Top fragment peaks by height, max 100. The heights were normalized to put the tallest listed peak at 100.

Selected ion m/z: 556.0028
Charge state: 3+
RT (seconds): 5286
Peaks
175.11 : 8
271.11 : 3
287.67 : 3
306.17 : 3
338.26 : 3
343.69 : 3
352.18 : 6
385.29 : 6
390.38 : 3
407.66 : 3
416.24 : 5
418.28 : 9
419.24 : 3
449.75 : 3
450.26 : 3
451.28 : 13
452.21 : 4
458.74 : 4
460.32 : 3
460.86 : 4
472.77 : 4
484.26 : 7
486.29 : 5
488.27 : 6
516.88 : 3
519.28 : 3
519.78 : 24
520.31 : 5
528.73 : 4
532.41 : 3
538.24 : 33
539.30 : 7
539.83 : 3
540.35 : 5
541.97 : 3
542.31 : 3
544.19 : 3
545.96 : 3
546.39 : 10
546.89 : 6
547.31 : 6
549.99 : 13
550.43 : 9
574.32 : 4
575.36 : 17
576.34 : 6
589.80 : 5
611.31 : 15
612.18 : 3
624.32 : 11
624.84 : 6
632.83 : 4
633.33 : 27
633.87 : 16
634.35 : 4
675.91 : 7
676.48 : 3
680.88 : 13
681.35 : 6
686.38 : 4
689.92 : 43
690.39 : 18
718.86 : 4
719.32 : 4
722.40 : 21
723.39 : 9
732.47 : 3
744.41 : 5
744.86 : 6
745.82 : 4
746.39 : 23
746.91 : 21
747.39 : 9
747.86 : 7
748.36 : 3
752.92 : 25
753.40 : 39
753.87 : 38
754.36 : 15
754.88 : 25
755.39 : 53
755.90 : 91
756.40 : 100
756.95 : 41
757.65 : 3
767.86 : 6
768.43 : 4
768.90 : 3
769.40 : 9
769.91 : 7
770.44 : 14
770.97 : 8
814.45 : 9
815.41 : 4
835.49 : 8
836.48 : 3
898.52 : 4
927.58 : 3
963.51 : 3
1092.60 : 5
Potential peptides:
  [TMTpro]-IREQLFSSLLR 0.99
PTMs: a TMTpro tag on the N-terminus; Theoretical neutral mass: 1664.9898 Da; From protein: Antigen peptide transporter 2 (TAP2, Q03519); Position in protein: 225-235; Species: Homo sapiens; Measured neutral mass: 1664.987 Da
Ion assignments:
175.11: y1
418.28: b1 or y7(2+)
488.27: y4
546.39: b6(2+) or a2
549.99: parent-18(3+)
574.32: b2
575.36: y5
576.34: y5 M+1
633.33: b8(2+)
680.88: b9-18(2+)
689.92: b9(2+)
722.40: y6
723.39: y6 M+1
746.39: b10(2+)
814.45: b4-17
815.41: b4-17 M+1
835.49: y7
836.48: y7 M+1
963.51: y8
1092.60: y9

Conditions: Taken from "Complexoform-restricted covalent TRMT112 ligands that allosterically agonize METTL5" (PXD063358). Sampled organism(s): Homo sapiens. Conditions of this sample: strain: Ramos; material: cells; extract: streptavidin enrichment of probe-labelled proteins (protein-directed ABPP); method: TMT multiplex, MS3, Orbitrap; multiplexed conditions: DMSO or competitors FWG-1A, FWG-1B, FWG-2A, FWG-2B (50 µM, 3 h) followed by alkyne probes FWG-3A, FWG-3B, FWG-4A, FWG-4B (10 µM, 1 h); fraction: 01. Digestion of the proteins employed trypsin. The spectra were recorded with CID fragmentation. Fragment tolerance: 0.5 m/z.